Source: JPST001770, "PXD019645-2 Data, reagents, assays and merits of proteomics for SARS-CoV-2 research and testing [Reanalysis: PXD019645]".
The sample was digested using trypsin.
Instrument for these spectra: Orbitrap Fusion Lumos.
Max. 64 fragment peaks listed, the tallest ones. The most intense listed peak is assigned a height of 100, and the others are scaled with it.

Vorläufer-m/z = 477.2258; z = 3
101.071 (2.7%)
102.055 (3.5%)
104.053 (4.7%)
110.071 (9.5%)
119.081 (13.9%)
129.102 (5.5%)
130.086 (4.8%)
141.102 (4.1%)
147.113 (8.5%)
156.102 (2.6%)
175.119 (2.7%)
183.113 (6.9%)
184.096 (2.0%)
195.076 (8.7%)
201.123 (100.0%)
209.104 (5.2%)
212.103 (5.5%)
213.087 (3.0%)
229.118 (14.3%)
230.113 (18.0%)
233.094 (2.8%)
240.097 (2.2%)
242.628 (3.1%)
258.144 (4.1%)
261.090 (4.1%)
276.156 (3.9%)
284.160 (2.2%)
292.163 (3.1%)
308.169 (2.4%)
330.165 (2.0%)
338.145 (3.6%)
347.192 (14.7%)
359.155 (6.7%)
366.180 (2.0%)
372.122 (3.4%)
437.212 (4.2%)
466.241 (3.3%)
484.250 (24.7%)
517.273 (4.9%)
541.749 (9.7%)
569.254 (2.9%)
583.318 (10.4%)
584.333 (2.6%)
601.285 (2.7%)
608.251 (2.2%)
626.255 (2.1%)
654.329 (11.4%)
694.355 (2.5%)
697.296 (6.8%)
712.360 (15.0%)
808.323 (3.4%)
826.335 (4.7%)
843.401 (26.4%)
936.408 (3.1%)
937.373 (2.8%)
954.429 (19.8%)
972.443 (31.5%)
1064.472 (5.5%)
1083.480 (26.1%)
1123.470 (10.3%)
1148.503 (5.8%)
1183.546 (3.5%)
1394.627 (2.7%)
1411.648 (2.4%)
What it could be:
1. DLTQEMEVHAEK | high
Elemental formula: C59H96N16O23S; Calculated mass: 1428.6555 Da; Error: +0.1 ppm; Share of listed intensity explained: 76%; Bonds covered: 10 of 11; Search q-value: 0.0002; Observed mass: 1428.656 Da
Peak assignments: 101.071 -> immonium Q, 102.055 -> immonium E, 104.053 -> immonium M, 110.071 -> immonium H, 129.102 -> y1-H2O, 130.086 -> y1-NH3, 147.113 -> y1, 201.123 -> a2, 209.104 -> internal HA, 212.103 -> internal TQ-H2O, 229.118 -> b2, 230.113 -> internal TQ, 233.094 -> internal EM-CO, 242.628 -> y4 2+, 258.144 -> y2-H2O, 261.090 -> internal EM, 276.156 -> y2, 292.163 -> y5 2+, 308.169 -> internal VHA, 330.165 -> b3, 338.145 -> internal HAE, 347.192 -> y3, 359.155 -> internal TQE, 437.212 -> internal EVHA, 466.241 -> y4-H2O, 484.250 -> y4, 541.749 -> y9-H2O 2+, 569.254 -> b5-H2O, 583.318 -> y5, 694.355 -> y6-H2O, 712.360 -> y6, 843.401 -> y7, 954.429 -> y8-H2O, 972.443 -> y8, 1083.480 -> b9, 1183.546 -> y10-H2O